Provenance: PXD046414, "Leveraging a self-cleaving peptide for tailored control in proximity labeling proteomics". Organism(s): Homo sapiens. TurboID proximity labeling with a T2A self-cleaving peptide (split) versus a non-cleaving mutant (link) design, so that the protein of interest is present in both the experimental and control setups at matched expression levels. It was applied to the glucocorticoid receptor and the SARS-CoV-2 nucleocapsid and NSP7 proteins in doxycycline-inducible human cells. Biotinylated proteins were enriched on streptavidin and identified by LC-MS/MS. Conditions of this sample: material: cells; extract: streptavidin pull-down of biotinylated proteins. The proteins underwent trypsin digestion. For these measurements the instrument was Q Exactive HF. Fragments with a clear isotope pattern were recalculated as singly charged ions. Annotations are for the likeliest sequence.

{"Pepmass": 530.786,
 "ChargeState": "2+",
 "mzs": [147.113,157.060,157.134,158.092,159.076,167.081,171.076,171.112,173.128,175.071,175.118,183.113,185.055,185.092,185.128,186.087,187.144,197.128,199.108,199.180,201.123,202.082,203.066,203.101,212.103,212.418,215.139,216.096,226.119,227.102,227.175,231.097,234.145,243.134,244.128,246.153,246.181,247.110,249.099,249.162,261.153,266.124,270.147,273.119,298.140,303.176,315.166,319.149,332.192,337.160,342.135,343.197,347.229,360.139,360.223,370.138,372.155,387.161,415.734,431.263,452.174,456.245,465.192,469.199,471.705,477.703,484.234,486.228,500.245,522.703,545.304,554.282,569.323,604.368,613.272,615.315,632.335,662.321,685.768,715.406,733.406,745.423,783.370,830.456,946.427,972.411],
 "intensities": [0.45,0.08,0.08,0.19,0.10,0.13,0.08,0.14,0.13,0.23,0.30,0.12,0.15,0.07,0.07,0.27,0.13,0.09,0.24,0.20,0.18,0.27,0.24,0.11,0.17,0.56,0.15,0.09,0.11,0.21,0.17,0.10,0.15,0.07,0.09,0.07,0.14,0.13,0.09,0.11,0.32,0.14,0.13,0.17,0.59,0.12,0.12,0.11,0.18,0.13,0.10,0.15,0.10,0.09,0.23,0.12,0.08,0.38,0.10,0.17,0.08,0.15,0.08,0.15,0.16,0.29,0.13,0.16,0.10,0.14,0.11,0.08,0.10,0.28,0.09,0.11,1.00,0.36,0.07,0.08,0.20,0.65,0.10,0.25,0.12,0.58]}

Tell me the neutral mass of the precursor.
1059.557 Da, the result of (m/z minus 1.00728) times 2.

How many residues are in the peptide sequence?
It has 10 residues.

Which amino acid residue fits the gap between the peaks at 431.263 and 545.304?
The two peaks differ by 114.041; this matches asparagine (N), residue mass 114.043.

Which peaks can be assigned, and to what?
147.113: y1 +K; 246.181: y2 +V; 360.223: y3 +N; 431.263: y4 +A; 545.304: y5 +N; 632.335: y6 +S; 745.423: y7 +I; 203.066: b2 +DS; 343.197: y3-NH3; 615.315: y6-NH3; 185.055: b2-H2O; 298.140: b3-H2O; 175.071: a2; 273.119: SNA internal; 315.166: ISN internal; 387.161: SNAN internal

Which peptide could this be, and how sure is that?
DSIISNANVK
Confidence: very high, 99%
Alternative assignments: -